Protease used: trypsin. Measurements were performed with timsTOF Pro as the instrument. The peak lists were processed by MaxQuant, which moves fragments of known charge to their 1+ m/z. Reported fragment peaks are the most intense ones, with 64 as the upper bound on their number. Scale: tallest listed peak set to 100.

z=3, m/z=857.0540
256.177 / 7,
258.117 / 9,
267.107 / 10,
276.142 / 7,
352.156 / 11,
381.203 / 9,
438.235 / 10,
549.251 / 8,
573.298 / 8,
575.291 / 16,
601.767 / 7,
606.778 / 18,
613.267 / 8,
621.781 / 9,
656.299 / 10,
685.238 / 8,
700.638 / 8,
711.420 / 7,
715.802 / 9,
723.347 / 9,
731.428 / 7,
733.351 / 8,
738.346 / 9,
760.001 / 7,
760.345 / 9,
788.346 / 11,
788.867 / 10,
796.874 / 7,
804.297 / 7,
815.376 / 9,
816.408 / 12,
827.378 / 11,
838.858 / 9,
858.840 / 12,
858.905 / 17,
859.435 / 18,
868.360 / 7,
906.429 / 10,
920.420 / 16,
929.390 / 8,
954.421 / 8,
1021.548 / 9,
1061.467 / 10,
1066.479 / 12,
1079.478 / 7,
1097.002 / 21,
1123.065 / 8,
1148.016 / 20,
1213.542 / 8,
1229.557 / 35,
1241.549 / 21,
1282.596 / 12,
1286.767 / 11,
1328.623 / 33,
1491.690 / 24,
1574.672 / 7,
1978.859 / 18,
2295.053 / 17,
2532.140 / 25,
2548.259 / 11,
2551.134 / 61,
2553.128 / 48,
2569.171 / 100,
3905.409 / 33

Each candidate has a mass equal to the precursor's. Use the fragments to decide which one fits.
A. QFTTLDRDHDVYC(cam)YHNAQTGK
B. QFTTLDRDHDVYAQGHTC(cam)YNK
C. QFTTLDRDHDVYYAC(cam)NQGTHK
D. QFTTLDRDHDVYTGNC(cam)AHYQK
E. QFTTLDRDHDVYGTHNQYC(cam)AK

D

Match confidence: 99%
Identified fragments: 438.235 (y3), 549.251 (b9-17^2), 573.298 (b5-18), 575.291 (y4), 606.778 (b10-17^2), 656.299 (b11-17^2), 788.346 (b13-17^2), 796.874 (b13^2), 920.420 (y7), 1061.467 (y9-17), 1066.479 (b18^2), 1097.002 (y18^2), 1148.016 (b19^2), 1229.557 (b10), 1241.549 (y10), 1328.623 (b11), 1491.690 (b12), 1574.672 (y13-18), 1978.859 (y16), 2569.171 (p)